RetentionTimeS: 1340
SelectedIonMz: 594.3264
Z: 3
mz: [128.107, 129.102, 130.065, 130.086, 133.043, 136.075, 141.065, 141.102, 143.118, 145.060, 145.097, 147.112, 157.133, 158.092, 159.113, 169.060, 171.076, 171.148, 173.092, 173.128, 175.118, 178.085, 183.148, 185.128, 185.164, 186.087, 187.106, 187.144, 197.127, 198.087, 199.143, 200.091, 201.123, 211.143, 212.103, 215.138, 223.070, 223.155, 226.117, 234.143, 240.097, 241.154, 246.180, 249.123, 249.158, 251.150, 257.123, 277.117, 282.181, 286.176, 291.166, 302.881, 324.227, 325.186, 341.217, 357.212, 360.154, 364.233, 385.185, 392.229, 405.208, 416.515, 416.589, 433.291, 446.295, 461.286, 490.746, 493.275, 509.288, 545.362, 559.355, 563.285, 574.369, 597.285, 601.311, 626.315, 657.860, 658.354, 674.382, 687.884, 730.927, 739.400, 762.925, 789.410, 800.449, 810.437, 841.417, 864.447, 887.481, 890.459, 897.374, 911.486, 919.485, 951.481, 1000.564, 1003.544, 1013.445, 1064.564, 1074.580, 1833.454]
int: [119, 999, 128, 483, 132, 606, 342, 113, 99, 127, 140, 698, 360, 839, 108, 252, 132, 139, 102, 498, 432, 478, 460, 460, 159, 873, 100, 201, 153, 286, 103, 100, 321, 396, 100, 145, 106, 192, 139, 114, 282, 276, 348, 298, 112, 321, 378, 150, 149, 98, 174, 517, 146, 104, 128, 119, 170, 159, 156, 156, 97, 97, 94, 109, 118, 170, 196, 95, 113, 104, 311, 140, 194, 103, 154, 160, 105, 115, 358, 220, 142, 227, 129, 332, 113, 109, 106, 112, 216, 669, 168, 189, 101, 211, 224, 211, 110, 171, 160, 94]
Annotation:
| m/z | ion |
|---|---|
| 147.112 | y1 |
| 246.180 | y2 |
| 173.128 | y3^2+ |
| 446.295 | y4 |
| 545.362 | y5 |
| 864.447 | y8 |
| 951.481 | y9 |
| 1064.564 | y10 |
| 601.311 | y11^2+ |
| 657.860 | y12^2+ |
| 762.925 | y14^2+ |
| 186.087 | b2 |
| 257.123 | b3 |
| 129.102 | y1-H2O |
| 130.086 | y1-NH3 |
| 215.138 | y4-NH3^2+ |
| 789.410 | y7-H2O |
| 800.449 | y8-CH4SO |
| 887.481 | y9-CH4SO |
| 1000.564 | y10-CH4SO |
| 730.927 | y14-CH4SO^2+ |
| 169.060 | b2-NH3 |
| 240.097 | b3-NH3 |
| 158.092 | a2 |
| 282.181 | internal API |
| 324.227 | internal PIL |
| 364.233 | internal ILH |
| 461.286 | internal PILH |
| 574.369 | internal PILHL |
Best match: NAAPILHLSGM[Oxidation]DVTVVK
Assignment confidence: confident, 99%
Modified residues: oxidation on M11; Elemental formula: C78H133N21O24S; Calculated monoisotopic mass: 1779.9553 Da; Bond coverage: 12 of 16; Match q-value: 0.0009; Taxon: Mus musculus; Neutral mass: 1779.957 Da; Order taken from the database: N1-A2, P4-I5, G10-D12

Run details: Sample source (organism): Mus musculus. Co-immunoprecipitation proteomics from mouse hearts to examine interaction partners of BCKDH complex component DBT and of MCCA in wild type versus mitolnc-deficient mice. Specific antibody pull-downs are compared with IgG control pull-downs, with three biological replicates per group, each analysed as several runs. The sample: genotype: wild type; treatment: anti-MCCA antibody pull-down. The digesting enzyme was trypsin. Instrument = Q Exactive; fragmentation = HCD.